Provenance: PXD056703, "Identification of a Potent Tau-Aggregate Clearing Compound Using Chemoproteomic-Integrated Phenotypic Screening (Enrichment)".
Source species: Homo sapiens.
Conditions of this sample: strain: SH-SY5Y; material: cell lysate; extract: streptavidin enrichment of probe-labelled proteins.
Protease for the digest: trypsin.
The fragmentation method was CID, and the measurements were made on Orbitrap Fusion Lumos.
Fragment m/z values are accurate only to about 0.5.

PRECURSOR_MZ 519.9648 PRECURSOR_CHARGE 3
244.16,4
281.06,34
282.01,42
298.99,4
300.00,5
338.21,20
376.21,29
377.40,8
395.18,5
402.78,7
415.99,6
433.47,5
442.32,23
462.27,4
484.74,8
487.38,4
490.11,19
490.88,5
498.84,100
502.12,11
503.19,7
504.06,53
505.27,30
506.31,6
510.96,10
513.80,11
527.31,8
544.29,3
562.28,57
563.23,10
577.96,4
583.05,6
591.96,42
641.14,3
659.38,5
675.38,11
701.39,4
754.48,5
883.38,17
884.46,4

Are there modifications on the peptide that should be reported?
Modified: yes (a TMT 6/10/11-plex tag on K11).

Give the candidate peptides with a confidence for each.
LRQENIELGEK[+229.1629]
Confidence in the match: secure, 99%
Other candidates: none

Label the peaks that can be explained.
338.21 y(4)++
376.21 y(1)
377.40 y(1) isotope
402.78 y(5)++
442.32 b(7)++
498.84 b(8)++
505.27 y(2)
506.31 y(2) isotope
527.31 b(4) or b(9)++
544.29 y(3)-H2O
562.28 y(3)
563.23 y(3) isotope
591.96 b(10)++
675.38 y(4)
754.48 b(6)
883.38 b(7)
884.46 b(7) isotope

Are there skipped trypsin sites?
Missed sites: 1, after R2.

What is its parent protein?
Gamma-taxilin (TXLNG, Q9NUQ3), residues 265 to 275.

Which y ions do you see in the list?
y1, y2, y3, y4 and y5.

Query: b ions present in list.
b6, b7, b8 and b10.